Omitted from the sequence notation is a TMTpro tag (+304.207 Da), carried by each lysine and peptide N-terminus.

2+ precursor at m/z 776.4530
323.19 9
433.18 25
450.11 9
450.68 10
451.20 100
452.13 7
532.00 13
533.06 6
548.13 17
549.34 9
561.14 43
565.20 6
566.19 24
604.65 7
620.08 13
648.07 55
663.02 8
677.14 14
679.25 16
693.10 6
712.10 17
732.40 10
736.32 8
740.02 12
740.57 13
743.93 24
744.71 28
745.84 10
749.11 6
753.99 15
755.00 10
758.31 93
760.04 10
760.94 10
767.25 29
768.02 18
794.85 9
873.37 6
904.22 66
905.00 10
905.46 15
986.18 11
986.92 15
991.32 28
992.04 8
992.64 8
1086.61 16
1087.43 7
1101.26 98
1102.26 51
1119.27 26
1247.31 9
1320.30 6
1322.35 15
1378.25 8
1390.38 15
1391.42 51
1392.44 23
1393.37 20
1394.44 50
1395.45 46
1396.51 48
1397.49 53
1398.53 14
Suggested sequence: QQSPQLDK (confidence 0.99)
Monoisotopic mass: 1550.8914 Da | Matched intensity: 43% | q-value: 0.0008 | Order not shown by the fragments: P4-Q5
Annotated peaks: 451.20: y1 | 566.19: y2 | 679.25: y3 | 904.22: y5 | 991.32: y6 | 1119.27: y7 | 433.18: b1 | 561.14: b2 | 648.07: b3 | 873.37: b5 | 986.18: b6 | 1101.26: b7 | 548.13: y2-H2O | 620.08: a3 | 767.25: parent-H2O++ | 452.13: y1 13C | 1102.26: b7 13C

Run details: Sample species: Bacillus phage SPO1. Conditions of this sample: material: phage-infected cell lysate; extract: soluble protein after heat treatment (PISA); multiplexed conditions: buffer control, 3′3′-cGAMP 200 µM, 3′3′-cGG 200 µM; heat gradient 48–58 °C. Protease used: trypsin. MS2 spectra: CID, acquired on Orbitrap Eclipse. Fragment tolerance: 0.5 m/z.